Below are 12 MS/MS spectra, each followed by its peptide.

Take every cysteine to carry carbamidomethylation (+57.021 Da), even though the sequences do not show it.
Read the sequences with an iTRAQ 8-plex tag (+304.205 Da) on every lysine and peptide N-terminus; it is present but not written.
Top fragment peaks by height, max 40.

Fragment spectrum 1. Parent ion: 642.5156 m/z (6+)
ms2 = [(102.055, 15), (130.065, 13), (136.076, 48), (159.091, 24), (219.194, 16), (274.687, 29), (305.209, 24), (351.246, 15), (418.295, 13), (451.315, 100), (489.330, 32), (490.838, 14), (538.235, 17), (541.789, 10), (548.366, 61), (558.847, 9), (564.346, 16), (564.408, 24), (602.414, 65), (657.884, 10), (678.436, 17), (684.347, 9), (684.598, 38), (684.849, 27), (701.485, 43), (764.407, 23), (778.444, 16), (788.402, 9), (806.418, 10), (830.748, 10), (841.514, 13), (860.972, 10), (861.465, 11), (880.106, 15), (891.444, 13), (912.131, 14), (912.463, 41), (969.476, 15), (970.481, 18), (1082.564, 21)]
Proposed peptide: LALVLSNTPFEDDRVGFGDWGEM(+15.99)KPK - probable, 90%
Molecular formula: C153[13C]21H273N42[15N]3O50S
Cleavages seen: 10 of 25
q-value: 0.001
Protein: Glutathione S-transferase (PTTT1_LOCUS40471, A0A8J9XAF6)
Residues whose order the peaks leave open: L5-T8, P9-F10, E11-E22
Annotation: 451.32 -> y1; 548.37 -> y2; 274.69 -> y2^2+; 490.84 -> y3^2+; 564.35 -> y4^2+; 830.75 -> y16^3+; 912.13 -> y18^3+; 418.30 -> b1; 489.33 -> b2; 602.41 -> b3; 701.49 -> b4; 102.06 -> imm(E); 159.09 -> imm(W); 305.21 -> tag ion; 912.46 -> y18^3+ M+1

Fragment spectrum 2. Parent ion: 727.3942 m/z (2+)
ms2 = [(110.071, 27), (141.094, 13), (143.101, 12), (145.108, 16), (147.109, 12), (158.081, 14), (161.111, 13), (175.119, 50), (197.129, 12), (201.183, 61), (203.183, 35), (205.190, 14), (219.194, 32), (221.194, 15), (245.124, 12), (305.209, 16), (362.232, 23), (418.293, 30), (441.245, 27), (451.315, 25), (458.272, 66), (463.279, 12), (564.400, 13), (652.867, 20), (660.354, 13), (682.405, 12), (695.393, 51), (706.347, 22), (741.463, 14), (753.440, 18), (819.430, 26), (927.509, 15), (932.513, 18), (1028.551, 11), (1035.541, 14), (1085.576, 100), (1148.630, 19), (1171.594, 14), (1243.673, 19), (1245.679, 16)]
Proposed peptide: GTCM(+15.99)LIPVSR - probable, 90%
Molecular formula: C54[13C]7H108N17[15N]O18S2
Cleavages seen: 4 of 9
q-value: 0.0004
Residues whose order the peaks leave open: C3-I6, P7-S9
Annotation: 175.12 -> y1; 458.27 -> y4; 362.23 -> b1; 463.28 -> b2; 245.12 -> y2-17; 441.25 -> y4-17; 927.51 -> y8-64; 1028.55 -> y9-64; 706.35 -> b4-64; 819.43 -> b5-64; 932.51 -> b6-64; 695.39 -> p-64^2+

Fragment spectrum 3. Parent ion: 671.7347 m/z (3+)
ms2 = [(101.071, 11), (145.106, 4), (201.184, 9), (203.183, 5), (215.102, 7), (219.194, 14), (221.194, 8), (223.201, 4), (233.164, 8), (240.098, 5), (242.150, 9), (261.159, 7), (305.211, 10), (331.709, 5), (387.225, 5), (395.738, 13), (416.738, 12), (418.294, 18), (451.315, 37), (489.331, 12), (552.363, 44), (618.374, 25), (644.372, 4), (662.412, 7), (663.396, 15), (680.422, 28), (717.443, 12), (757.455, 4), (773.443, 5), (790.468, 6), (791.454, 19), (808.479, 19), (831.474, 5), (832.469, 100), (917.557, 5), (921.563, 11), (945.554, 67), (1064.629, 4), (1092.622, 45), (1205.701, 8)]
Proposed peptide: LAEVDIFLQQTK - confident, 99%
Molecular formula: C78[13C]14H153N21[15N]2O26
Cleavages seen: 11 of 11
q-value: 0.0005
Protein: Cux N-terminal domain-containing protein (PTTT1_LOCUS44005, A0A8J9X8Q2)
Residues whose order the peaks leave open: none
Annotation: 451.32 -> y1; 552.36 -> y2; 680.42 -> y3; 808.48 -> y4; 921.56 -> y5; 418.29 -> b1; 489.33 -> b2; 618.37 -> b3; 717.44 -> b4; 832.47 -> b5; 945.55 -> b6; 1092.62 -> b7; 1205.70 -> b8; 662.41 -> y3-18; 663.40 -> y3-17; 331.71 -> y3-18^2+; 790.47 -> y4-18; 791.45 -> y4-17; 395.74 -> y4-18^2+; 917.56 -> a6; 1064.63 -> a7; 215.10 -> int VD; 233.16 -> int IF-28; 242.15 -> int LQ; 261.16 -> int IF; 101.07 -> imm(Q); 305.21 -> tag ion

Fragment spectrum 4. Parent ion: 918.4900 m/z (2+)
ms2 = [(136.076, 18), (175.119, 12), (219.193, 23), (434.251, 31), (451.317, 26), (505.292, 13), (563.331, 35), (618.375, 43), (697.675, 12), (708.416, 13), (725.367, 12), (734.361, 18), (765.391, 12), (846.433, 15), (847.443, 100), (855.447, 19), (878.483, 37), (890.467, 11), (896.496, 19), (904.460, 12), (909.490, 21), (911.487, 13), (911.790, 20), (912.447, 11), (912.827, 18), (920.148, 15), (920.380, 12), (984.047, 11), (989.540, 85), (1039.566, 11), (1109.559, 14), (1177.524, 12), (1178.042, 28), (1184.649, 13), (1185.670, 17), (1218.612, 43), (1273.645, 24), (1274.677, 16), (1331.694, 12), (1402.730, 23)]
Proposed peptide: EAIGGDPLTDALFGR - probable, 90%
Molecular formula: C74[13C]7H130N21[15N]O26
Cleavages seen: 6 of 14
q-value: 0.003
Protein: Uncharacterized protein (PTTT1_LOCUS12423, A0A8J9SS20)
Residues whose order the peaks leave open: G4-D6, P7-D10, A11-G14
Annotation: 175.12 -> y1; 563.33 -> y5; 989.54 -> y9; 1218.61 -> y12; 1331.69 -> y13; 1402.73 -> y14; 434.25 -> b1; 505.29 -> b2; 618.38 -> b3; 847.44 -> b6; 1273.65 -> b10; 1039.57 -> b8-18; 909.49 -> p-18^2+

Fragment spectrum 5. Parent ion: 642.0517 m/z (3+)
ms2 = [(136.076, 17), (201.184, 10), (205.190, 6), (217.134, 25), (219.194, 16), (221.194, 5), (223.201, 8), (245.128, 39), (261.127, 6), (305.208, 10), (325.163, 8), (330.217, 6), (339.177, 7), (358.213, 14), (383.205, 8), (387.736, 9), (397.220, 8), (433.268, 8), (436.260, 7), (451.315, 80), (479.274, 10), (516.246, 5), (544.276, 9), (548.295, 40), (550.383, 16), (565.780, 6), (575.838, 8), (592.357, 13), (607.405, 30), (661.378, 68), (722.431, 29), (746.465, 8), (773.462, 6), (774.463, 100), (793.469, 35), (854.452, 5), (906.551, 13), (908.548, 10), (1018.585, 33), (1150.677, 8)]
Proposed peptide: QDLIPFIADGVK - confident, 99%
Molecular formula: C75[13C]14H146N20[15N]2O24
Cleavages seen: 10 of 11
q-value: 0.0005
Protein: enoyl-CoA hydratase (PHATRDRAFT_35240, B7FXY5)
Residues whose order the peaks leave open: P5-F6
Annotation: 451.32 -> y1; 550.38 -> y2; 607.41 -> y3; 722.43 -> y4; 793.47 -> y5; 906.55 -> y6; 1150.68 -> y8; 575.84 -> y8^2+; 433.27 -> b1; 548.30 -> b2; 661.38 -> b3; 774.46 -> b4; 1018.59 -> b6; 746.47 -> a4; 217.13 -> int PF-28; 245.13 -> int PF; 358.21 -> int IPF; 544.28 -> int PFIAD

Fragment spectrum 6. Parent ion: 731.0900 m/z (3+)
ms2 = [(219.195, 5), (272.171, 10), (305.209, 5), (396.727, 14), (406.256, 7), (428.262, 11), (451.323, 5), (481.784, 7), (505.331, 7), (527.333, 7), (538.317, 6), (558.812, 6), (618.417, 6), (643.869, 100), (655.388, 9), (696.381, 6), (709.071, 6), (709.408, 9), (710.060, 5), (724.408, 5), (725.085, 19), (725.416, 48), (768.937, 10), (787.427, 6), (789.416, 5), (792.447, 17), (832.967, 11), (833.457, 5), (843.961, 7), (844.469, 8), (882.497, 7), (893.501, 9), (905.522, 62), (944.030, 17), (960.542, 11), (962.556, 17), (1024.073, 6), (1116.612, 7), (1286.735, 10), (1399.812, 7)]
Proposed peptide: TVITADPNLGIHQVGVPR - confident, 99%
Molecular formula: C90[13C]7H163N28[15N]O28
Cleavages seen: 12 of 17
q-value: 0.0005
Protein: DNA-directed RNA polymerase subunit (PHATRDRAFT_15555, B7G9I2)
Residues whose order the peaks leave open: T4-D6, P7-N8, G15-V16, P17-R18
Annotation: 272.17 -> y2; 428.26 -> y4; 527.33 -> y5; 655.39 -> y6; 792.45 -> y7; 396.73 -> y7^2+; 962.56 -> y9; 481.78 -> y9^2+; 538.32 -> y10^2+; 643.87 -> y12^2+; 787.43 -> y15^2+; 843.96 -> y16^2+; 893.50 -> y17^2+; 406.26 -> b1; 505.33 -> b2; 618.42 -> b3; 905.52 -> b6; 1116.61 -> b8; 1286.74 -> b10; 1399.81 -> b11; 768.94 -> b12^2+; 832.97 -> b13^2+; 882.50 -> b14^2+; 960.54 -> b16^2+; 725.09 -> p-18^3+; 725.42 -> p-17^3+; 844.47 -> y16^2+ M+1

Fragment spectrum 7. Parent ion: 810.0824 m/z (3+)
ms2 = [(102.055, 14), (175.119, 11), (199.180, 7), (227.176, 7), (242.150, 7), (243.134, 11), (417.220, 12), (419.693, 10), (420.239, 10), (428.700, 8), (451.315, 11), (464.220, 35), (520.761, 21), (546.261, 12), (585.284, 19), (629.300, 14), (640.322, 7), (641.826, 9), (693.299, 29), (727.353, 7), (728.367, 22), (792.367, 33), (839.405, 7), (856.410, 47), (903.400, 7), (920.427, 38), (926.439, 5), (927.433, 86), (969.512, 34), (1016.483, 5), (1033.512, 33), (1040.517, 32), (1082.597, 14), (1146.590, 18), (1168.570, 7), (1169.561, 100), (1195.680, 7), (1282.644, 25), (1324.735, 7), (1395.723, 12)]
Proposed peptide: DYGSEAIEILLQVM(+15.99)ENQR - confident, 99%
Molecular formula: C97[13C]7H170N27[15N]O36S
Cleavages seen: 14 of 17
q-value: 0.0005
Protein: Rubisco expression protein (cbbX, A0A6B9XT36)
Residues whose order the peaks leave open: Y2-G3, E5-A6, N16-Q17
Annotation: 175.12 -> y1; 417.22 -> y3; 546.26 -> y4; 693.30 -> y5; 792.37 -> y6; 920.43 -> y7; 1033.51 -> y8; 1146.59 -> y9; 420.24 -> b1; 640.32 -> b3; 727.35 -> b4; 927.43 -> b6; 1040.52 -> b7; 1169.56 -> b8; 1282.64 -> b9; 1395.72 -> b10; 629.30 -> y5-64; 728.37 -> y6-64; 903.40 -> y7-17; 969.51 -> y8-64; 1016.48 -> y8-17; 1082.60 -> y9-64; 1195.68 -> y10-64; 199.18 -> int IL-28; 227.18 -> int IL; 242.15 -> int LQ; 243.13 -> int IE; 102.06 -> imm(E)

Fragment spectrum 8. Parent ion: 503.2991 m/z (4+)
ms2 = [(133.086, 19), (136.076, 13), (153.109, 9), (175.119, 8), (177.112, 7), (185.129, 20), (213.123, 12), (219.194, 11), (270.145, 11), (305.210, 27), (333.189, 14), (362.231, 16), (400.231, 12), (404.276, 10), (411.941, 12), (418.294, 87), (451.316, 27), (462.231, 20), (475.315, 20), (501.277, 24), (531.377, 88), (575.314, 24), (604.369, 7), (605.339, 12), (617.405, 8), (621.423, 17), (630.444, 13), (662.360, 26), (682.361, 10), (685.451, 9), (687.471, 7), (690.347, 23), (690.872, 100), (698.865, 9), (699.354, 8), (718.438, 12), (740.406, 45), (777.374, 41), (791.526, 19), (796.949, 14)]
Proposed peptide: LLVGNKSDLEASR - confident, 99%
Molecular formula: C73[13C]14H152N24[15N]2O27
Cleavages seen: 11 of 12
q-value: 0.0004
Protein: Uncharacterized protein (PTTT1_LOCUS43158, A0A8J9X5V5)
Residues whose order the peaks leave open: A11-S12
Annotation: 175.12 -> y1; 333.19 -> y3; 462.23 -> y4; 575.31 -> y5; 690.35 -> y6; 777.37 -> y7; 605.34 -> y8^2+; 662.36 -> y9^2+; 690.87 -> y10^2+; 740.41 -> y11^2+; 796.95 -> y12^2+; 418.29 -> b1; 531.38 -> b2; 630.44 -> b3; 687.47 -> b4; 617.41 -> b6^2+; 718.44 -> b8^2+; 682.36 -> y10-17^2+; 604.37 -> int GNK; 305.21 -> tag ion

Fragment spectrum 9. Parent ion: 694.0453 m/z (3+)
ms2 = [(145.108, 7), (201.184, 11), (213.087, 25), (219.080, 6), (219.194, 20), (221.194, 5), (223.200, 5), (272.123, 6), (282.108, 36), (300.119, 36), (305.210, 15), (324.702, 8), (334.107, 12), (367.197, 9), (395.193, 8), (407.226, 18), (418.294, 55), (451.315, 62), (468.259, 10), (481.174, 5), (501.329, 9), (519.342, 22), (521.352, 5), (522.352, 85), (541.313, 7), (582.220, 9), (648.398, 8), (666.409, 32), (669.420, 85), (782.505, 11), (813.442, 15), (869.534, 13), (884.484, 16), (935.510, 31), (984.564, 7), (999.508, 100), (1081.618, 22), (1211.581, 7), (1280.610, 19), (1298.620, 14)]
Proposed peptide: ITFM(+15.99)ADPDSLFAK - confident, 99%
Molecular formula: C81[13C]14H150N20[15N]2O27S
Cleavages seen: 12 of 12
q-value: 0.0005
Protein: Thioredoxin domain-containing protein (PHATRDRAFT_38534, B7G651)
Residues whose order the peaks leave open: none
Annotation: 451.32 -> y1; 522.35 -> y2; 669.42 -> y3; 782.51 -> y4; 869.53 -> y5; 984.56 -> y6; 1081.62 -> y7; 541.31 -> y7^2+; 418.29 -> b1; 519.34 -> b2; 666.41 -> b3; 813.44 -> b4; 884.48 -> b5; 999.51 -> b6; 1211.58 -> b8; 1298.62 -> b9; 501.33 -> b2-18; 648.40 -> b3-18; 935.51 -> b6-64; 1280.61 -> b9-18; 213.09 -> int DP; 219.08 -> int M(+15.99)A; 282.11 -> int PDS-18; 300.12 -> int PDS; 334.11 -> int M(+15.99)AD; 481.17 -> int FM(+15.99)AD; 305.21 -> tag ion

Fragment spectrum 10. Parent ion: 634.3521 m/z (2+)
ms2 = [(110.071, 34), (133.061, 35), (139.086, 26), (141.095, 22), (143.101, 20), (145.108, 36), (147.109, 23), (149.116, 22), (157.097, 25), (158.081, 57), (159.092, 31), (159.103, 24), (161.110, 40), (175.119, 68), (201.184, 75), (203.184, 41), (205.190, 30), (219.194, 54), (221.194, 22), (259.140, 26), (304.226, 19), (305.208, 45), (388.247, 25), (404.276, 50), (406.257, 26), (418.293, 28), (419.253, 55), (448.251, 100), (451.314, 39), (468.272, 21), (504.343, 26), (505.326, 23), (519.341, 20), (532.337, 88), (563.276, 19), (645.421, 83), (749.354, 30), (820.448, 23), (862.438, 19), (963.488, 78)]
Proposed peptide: TLWDATTR - confident, 99%
Molecular formula: C49[13C]7H90N15[15N]O17
Cleavages seen: 5 of 7
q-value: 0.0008
Protein: ATPase F1/V1/A1 complex alpha/beta subunit nucleotide-binding domain-containing protein (PTTT1_LOCUS320, A0A8J9X0G6)
Residues whose order the peaks leave open: A5-T7
Annotation: 175.12 -> y1; 448.25 -> y4; 563.28 -> y5; 749.35 -> y6; 862.44 -> y7; 406.26 -> b1; 519.34 -> b2; 820.45 -> b4; 259.14 -> y2-17; 159.09 -> imm(W)

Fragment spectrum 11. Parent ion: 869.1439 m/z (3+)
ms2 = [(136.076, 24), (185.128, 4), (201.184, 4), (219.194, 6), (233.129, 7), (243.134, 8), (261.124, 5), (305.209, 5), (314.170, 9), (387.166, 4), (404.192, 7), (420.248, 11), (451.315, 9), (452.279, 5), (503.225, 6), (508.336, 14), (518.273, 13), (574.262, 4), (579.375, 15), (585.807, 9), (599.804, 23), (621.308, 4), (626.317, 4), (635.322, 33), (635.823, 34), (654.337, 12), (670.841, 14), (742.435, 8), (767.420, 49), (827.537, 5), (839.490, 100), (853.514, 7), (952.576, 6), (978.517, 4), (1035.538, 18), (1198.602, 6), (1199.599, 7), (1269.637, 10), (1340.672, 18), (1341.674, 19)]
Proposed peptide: FSDIPNGYAAIEAIPYAGK - confident, 99%
Molecular formula: C107[13C]14H185N27[15N]2O34
Cleavages seen: 14 of 18
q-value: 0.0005
Protein: Uncharacterized protein (PTTT1_LOCUS19954, A0A8J9SUV6)
Residues whose order the peaks leave open: S2-D3, P5-N6, I11-A13
Annotation: 451.32 -> y1; 508.34 -> y2; 579.38 -> y3; 742.44 -> y4; 839.49 -> y5; 420.25 -> y5^2+; 952.58 -> y6; 452.28 -> b1; 654.34 -> b3; 767.42 -> b4; 978.52 -> b6; 1035.54 -> b7; 1198.60 -> b8; 1269.64 -> b9; 1340.67 -> b10; 185.13 -> int AI; 233.13 -> int PY-28; 243.13 -> int IE; 261.12 -> int PY; 314.17 -> int AIE; 503.23 -> int PNGYA; 574.26 -> int PNGYAA; 136.08 -> imm(Y); 305.21 -> tag ion; 1199.60 -> b8 M+1; 1341.67 -> b10 M+1

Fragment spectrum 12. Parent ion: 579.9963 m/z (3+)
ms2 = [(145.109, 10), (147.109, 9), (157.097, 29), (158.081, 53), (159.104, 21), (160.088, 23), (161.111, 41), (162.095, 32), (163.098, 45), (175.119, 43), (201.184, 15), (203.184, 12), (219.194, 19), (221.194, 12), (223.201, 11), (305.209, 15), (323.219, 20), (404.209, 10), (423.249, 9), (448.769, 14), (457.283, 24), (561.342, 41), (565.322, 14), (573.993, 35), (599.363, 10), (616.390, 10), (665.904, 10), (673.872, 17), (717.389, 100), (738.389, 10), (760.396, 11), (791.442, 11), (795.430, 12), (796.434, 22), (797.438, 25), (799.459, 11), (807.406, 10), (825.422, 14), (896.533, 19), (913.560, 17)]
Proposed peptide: SGTSTSPSLATLRR - probable, 90%
Molecular formula: C65[13C]7H128N23[15N]O25
Cleavages seen: 5 of 13
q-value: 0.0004
Protein: Cytidyltransferase-like domain-containing protein (PHATRDRAFT_48302, B7G6N9)
Residues whose order the peaks leave open: G2-T5, P7-L9, A10-R13
Annotation: 175.12 -> y1; 616.39 -> y5; 913.56 -> y8; 457.28 -> y8^2+; 673.87 -> y13^2+; 738.39 -> b5; 825.42 -> b6; 599.36 -> y5-17; 896.53 -> y8-17; 448.77 -> y8-17^2+; 807.41 -> b6-18; 573.99 -> p-18^3+

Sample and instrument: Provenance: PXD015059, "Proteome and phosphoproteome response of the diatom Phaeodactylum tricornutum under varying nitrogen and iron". The sample was sourced from Phaeodactylum tricornutum. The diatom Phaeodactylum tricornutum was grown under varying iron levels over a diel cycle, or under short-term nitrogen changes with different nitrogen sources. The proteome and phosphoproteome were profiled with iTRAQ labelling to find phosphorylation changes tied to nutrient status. enzyme=trypsin. The mass spectrometer was LTQ Orbitrap Velos.